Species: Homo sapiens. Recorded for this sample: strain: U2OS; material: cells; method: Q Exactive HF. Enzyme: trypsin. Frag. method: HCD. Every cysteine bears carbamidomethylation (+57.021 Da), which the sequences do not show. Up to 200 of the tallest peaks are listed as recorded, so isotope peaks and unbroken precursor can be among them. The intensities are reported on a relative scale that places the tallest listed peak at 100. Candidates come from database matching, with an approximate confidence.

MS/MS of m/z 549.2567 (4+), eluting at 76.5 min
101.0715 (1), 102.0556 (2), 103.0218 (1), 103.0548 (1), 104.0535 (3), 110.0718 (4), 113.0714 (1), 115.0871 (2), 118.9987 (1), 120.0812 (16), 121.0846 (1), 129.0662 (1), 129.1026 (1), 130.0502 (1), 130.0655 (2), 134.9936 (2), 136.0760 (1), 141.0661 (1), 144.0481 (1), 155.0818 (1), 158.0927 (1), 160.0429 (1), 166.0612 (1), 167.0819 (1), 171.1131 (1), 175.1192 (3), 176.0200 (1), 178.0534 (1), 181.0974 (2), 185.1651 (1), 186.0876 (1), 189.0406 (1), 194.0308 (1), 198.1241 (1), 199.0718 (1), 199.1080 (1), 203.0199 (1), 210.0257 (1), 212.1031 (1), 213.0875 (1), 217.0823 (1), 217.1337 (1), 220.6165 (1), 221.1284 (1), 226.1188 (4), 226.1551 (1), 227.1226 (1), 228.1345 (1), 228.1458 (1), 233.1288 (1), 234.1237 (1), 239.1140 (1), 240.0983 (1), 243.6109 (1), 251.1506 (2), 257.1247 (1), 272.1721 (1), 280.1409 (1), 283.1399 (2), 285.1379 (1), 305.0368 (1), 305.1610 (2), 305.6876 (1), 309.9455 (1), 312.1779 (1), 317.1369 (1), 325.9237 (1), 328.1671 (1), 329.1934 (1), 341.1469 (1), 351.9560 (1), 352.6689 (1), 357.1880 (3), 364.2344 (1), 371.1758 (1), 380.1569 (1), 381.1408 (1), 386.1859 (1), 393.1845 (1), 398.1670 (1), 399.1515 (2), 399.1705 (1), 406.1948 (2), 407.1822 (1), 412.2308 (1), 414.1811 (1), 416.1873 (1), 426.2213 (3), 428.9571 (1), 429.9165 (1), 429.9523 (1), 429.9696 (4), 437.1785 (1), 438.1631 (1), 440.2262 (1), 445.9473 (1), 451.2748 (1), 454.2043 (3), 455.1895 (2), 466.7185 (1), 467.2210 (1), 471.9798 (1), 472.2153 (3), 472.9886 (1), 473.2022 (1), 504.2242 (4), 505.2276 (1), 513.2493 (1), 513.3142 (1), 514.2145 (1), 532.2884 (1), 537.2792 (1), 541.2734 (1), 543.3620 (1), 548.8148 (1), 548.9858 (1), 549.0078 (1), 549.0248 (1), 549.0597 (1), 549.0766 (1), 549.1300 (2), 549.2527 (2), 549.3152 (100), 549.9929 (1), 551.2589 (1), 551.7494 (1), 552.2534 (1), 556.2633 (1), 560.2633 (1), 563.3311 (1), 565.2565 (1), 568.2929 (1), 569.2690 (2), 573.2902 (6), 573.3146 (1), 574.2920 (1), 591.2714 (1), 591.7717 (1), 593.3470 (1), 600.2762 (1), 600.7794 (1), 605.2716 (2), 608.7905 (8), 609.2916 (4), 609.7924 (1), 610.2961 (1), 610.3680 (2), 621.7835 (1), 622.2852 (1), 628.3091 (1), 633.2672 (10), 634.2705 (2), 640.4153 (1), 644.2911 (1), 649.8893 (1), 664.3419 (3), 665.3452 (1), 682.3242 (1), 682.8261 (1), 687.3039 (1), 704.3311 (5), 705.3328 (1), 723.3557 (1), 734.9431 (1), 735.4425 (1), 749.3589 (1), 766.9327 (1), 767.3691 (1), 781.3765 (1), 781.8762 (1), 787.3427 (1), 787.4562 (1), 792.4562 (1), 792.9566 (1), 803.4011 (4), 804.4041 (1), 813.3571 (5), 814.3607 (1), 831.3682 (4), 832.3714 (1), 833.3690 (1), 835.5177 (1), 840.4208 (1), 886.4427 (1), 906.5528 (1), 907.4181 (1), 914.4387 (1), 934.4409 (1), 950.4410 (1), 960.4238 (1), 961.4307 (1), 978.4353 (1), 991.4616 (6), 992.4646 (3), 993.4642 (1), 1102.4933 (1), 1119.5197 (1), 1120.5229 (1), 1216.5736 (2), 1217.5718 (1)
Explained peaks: 175.1192 y1, 312.1779 y2, 426.2213 y3, 573.2902 y4, 704.3311 y5, 352.6689 y5++, 803.4011 y6, 934.4409 y7, 991.4616 y8, 1119.5197 y9, 560.2633 y9++, 1216.5736 y10, 608.7905 y10++, 406.1948 y10+++, 682.3242 y11++, 781.3765 y13++, 228.1458 b2, 357.1880 b3, 504.2242 b4, 633.2672 b5, 317.1369 b5++, 831.3682 b7, 416.1873 b7++, 978.4353 b8, 158.0927 y1-NH3, 556.2633 y4-NH3, 687.3039 y5-NH3, 1102.4933 y9-NH3, 551.7494 y9-NH3++, 600.2762 y10-NH3++, 440.2262 b4-CH4SO, 243.6109 b4-H2O++, 569.2690 b5-CH4SO, 767.3691 b7-CH4SO, 813.3571 b7-H2O, 407.1822 b7-H2O++, 914.4387 b8-CH4SO, 960.4238 b8-H2O, 621.7835 b11-H2O++, 329.1934 a3, 605.2716 a5, 950.4410 a8, 549.2527 parent++++, 171.1131 int PT-CO, 181.0974 int PT-H2O, 186.0876 int QG, 198.1241 int PQ-CO, 199.1080 int PT, 226.1188 int PQ, 283.1399 int PQG, 414.1811 int PQGM, 513.2493 int PQGMV, 628.3091 int PTFPQG, 644.2911 int PQGMVM, 101.0715 imm. Q, 102.0556 imm. E, 104.0535 imm. M, 110.0718 imm. H, 120.0812 imm. F, 121.0846 imm. F isotope, 227.1226 int PQ isotope, 505.2276 b4 isotope, 552.2534 y9-NH3++ isotope, 574.2920 y4 isotope, 600.7794 y10-NH3++ isotope, 609.2916 y10++ isotope, 609.7924 y10++ 2nd isotope, 610.2961 y10++ 3rd isotope, 622.2852 b11-H2O++ isotope, 634.2705 b5 isotope, 682.8261 y11++ isotope, 705.3328 y5 isotope, 781.8762 y13++ isotope, 804.4041 y6 isotope, 814.3607 b7-H2O isotope, 832.3714 b7 isotope, 833.3690 b7 2nd isotope, 961.4307 b8-H2O isotope, 992.4646 y8 isotope, 993.4642 y8 2nd isotope, 1120.5229 y9 isotope, 1217.5718 y10 isotope
Assignment: RAEM(ox)EPTFPQGMVMFNHR
Match confidence: 99%
Monoisotopic mass: 2192.9918 Da
Share of listed intensity explained: 44%
Protein: Zinc finger protein 281 (ZNF281, Q9Y2X9)
Location: 39-56